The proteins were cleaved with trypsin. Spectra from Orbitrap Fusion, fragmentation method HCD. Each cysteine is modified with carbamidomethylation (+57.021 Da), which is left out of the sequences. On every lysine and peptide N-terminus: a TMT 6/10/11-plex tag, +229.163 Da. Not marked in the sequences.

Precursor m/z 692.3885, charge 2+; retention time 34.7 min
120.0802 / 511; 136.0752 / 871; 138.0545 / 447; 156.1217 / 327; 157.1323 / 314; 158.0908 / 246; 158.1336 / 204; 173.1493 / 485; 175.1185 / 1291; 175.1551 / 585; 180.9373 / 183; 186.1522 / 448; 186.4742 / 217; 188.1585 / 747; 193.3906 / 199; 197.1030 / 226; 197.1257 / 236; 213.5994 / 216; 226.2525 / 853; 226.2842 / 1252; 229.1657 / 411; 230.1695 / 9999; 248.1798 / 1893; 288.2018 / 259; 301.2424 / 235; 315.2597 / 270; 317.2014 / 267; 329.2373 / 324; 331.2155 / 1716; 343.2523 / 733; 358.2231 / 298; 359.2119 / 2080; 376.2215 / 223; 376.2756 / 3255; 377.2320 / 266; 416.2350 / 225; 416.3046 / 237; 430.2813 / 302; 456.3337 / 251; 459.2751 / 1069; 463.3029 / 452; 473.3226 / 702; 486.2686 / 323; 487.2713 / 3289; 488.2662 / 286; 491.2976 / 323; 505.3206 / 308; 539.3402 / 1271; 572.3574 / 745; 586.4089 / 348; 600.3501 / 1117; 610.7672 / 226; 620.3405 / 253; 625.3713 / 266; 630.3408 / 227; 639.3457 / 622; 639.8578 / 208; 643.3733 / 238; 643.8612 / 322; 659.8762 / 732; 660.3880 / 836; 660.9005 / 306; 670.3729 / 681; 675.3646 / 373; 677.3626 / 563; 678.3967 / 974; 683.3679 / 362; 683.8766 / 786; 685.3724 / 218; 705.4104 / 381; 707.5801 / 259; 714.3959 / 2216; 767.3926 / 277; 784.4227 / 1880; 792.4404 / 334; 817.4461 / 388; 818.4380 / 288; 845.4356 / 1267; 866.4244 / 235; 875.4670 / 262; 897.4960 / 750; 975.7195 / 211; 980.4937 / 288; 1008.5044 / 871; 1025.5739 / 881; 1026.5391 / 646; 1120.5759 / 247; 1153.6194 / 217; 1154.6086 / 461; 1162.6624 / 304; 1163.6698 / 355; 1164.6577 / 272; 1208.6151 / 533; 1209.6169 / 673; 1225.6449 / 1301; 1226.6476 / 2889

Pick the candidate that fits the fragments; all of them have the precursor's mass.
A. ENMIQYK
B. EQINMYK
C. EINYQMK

The peptide is EQINMYK (B). Matched b and y fragment ions: 6 for A, 12 for B and 4 for C.

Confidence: 0.99
Annotation:
- imm Y, 136.08
- cleaved tag, 230.17
- a1, 331.22
- b1, 359.21
- y1, 376.28
- a2, 459.28
- b2, 487.27
- y2, 539.34
- a3, 572.36
- b3, 600.35
- y3, 670.37
- prec-NH3^2+, 683.88
- b4, 714.40
- y4-NH3, 767.39
- y4, 784.42
- a5, 817.45
- b5, 845.44
- y5, 897.50
- b6, 1008.50
- y6, 1025.57